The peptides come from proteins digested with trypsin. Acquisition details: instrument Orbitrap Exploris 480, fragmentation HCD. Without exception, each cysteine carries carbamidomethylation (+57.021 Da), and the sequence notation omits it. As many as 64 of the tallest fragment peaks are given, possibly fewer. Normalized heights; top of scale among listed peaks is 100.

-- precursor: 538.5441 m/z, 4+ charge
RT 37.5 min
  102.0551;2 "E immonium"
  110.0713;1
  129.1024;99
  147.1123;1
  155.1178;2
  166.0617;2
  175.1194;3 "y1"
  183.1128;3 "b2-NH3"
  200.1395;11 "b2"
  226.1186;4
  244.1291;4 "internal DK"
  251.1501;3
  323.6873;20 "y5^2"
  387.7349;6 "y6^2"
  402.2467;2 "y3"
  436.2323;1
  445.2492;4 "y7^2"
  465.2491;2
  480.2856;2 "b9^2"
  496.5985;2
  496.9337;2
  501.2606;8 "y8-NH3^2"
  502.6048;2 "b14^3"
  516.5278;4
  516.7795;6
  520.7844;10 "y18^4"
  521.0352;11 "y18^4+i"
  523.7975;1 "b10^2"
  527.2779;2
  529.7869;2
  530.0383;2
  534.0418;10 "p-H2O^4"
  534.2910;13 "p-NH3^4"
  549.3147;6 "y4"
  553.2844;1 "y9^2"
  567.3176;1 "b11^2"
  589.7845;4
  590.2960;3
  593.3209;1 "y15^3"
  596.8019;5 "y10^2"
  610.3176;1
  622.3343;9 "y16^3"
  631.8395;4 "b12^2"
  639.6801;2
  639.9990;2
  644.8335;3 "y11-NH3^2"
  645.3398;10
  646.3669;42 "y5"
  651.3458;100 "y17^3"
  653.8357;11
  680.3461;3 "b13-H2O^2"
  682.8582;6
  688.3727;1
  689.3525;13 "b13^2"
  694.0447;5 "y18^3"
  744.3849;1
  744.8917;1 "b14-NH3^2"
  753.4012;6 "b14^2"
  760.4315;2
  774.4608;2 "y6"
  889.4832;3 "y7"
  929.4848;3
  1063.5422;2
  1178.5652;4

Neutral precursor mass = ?
It is 2150.147 Da, since (m/z − 1.00728) × 4 gives that value.

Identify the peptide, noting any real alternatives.
AKSSSRKTISSEDKPFNLR - confident, 99%